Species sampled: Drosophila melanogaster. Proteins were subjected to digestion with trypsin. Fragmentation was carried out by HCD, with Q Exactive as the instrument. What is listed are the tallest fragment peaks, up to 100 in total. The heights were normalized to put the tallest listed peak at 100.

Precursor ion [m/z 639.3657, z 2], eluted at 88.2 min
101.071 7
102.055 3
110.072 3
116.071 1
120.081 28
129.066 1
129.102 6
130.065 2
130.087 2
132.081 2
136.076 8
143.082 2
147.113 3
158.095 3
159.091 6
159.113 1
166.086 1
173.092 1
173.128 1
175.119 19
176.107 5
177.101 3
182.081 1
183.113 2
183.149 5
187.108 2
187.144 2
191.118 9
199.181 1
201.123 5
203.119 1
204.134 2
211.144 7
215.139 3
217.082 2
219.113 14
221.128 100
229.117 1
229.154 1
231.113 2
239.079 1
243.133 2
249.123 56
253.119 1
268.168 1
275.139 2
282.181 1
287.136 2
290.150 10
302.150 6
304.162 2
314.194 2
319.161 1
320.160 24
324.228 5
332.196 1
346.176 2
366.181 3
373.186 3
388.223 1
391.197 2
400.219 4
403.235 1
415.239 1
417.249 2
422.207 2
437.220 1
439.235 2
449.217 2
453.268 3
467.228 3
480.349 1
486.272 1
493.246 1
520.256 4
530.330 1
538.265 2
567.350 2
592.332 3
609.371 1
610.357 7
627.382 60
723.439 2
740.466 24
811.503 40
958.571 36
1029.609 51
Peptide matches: {"TFAFALPILER": "firm"}
Molecular formula: C62H96N14O15
Calculated monoisotopic mass: 1276.7180 Da
Precursor error: -0.9 ppm
Intensity explained: 84%
Stretches of unproven order: T1-F2
Peak labels: {"221.128": "a(2)", "627.382": "y(5)", "249.123": "b(2)", "1029.609": "y(9)", "811.503": "y(7)", "958.571": "y(8)", "120.081": "immonium F", "320.160": "b(3)", "740.466": "y(6)", "175.119": "y(1)", "219.113": "int FA", "290.150": "int AFA", "191.118": "int FA-CO", "610.357": "y(5)-NH3", "211.144": "int LP", "302.150": "b(3)-H2O", "183.149": "int LP-CO", "324.228": "int LPI", "400.219": "y(3)-NH3", "520.256": "b(5)-H2O", "102.055": "immonium E", "215.139": "int LE-CO", "453.268": "int PILE", "467.228": "b(4)", "158.095": "y(1)-NH3", "366.181": "int FAF", "417.249": "y(3)", "243.133": "int LE", "449.217": "b(4)-H2O", "304.162": "y(2)", "314.194": "y(5)²⁺", "538.265": "b(5)", "439.235": "a(4)", "231.113": "b(2)-H2O", "287.136": "y(2)-NH3", "723.439": "y(6)-NH3", "530.330": "y(4)", "332.196": "int FAL", "403.235": "int AFAL", "282.181": "int ALP", "437.220": "int FAFA", "609.371": "y(5)-H2O"}